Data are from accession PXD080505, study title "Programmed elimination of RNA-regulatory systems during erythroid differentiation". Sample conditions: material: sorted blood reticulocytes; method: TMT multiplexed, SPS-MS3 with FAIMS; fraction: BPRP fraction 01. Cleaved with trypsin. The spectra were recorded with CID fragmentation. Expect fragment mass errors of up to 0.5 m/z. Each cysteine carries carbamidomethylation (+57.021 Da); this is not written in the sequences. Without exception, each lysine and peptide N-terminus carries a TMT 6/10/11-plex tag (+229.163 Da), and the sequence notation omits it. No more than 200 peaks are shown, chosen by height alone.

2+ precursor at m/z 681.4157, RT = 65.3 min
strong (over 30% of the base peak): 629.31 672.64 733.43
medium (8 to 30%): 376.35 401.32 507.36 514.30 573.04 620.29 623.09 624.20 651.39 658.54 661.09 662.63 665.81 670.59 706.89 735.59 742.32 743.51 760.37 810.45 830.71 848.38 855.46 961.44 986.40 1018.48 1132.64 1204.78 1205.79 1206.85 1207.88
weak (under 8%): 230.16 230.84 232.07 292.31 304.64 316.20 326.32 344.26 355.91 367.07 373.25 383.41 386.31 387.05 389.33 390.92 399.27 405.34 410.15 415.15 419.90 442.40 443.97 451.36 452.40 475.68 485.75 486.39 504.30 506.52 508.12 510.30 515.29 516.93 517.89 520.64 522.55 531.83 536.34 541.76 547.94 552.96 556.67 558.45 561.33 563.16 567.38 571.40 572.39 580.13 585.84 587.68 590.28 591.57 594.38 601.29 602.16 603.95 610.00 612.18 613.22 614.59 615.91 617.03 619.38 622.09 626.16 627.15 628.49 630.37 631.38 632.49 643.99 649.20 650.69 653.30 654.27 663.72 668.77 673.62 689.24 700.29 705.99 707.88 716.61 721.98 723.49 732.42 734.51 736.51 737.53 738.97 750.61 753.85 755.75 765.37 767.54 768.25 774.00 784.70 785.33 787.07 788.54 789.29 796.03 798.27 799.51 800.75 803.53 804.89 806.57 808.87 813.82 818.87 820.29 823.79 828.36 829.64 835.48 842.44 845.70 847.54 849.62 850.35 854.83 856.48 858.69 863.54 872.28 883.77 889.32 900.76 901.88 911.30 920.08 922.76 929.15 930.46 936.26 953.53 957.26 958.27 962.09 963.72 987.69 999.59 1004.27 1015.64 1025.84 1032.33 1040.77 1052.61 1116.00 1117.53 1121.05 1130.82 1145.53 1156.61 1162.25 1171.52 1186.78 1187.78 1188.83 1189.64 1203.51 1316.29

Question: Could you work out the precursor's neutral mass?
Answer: Mass (neutral) 1360.817 Da, computed as (m/z − 1.00728) × 2.

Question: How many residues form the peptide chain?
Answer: The peptide has 8 residues.

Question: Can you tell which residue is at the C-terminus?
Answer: K = lysine.

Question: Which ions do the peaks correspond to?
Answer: 629.31 b4, 733.43 y4, 672.64 p-H2O^2+, 855.46 b6, 507.36 y2, 376.35 y1, 848.38 y5, 514.30 b3, 620.29 y3, 986.40 b7, 1018.48 y7, 401.32 b2, 742.32 b5, 961.44 y6, 344.26 b1, 630.37 b4 isotope, 856.48 b6 isotope, 734.51 y4 isotope, 316.20 a1, 515.29 b3 isotope

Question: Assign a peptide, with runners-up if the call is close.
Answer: NGIDLLMK (secure, 99%)